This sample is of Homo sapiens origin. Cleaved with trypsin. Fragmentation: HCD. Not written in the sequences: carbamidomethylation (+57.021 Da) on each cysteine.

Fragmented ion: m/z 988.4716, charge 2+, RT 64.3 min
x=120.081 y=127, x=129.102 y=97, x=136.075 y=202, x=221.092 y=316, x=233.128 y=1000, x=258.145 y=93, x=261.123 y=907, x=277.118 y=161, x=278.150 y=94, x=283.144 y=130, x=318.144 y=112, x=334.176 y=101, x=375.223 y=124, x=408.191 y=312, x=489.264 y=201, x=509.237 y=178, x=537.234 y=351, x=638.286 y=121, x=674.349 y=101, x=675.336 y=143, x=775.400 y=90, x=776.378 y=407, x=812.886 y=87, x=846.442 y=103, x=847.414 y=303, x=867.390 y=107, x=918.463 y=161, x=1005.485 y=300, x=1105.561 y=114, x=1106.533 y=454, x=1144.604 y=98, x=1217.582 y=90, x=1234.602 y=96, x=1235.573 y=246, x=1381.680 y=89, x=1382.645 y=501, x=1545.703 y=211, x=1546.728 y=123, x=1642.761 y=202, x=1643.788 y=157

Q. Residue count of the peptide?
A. The peptide is 18 residues long.

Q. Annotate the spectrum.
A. 120.081 imm F; 129.102 y1-H2O; 136.075 imm Y; 221.092 b2; 233.128 internal PY-CO; 258.145 y2-H2O; 261.123 internal PY; 277.118 internal FE; 334.176 b3; 375.223 y3; 408.191 internal PYF; 489.264 y4; 537.234 internal PYFE; 638.286 internal PYFET; 675.336 y6; 776.378 y7; 847.414 y8; 1005.485 y10; 1106.533 y11; 1235.573 y12; 1382.645 y13; 1545.703 y14; 1642.761 y15

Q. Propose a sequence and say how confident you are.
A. YGIPYFETSAATGQ[Deamidated]NVEK 85% / YGIPYFETSAATGQN[Deamidated]VEK 10%

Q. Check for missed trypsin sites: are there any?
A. It has none.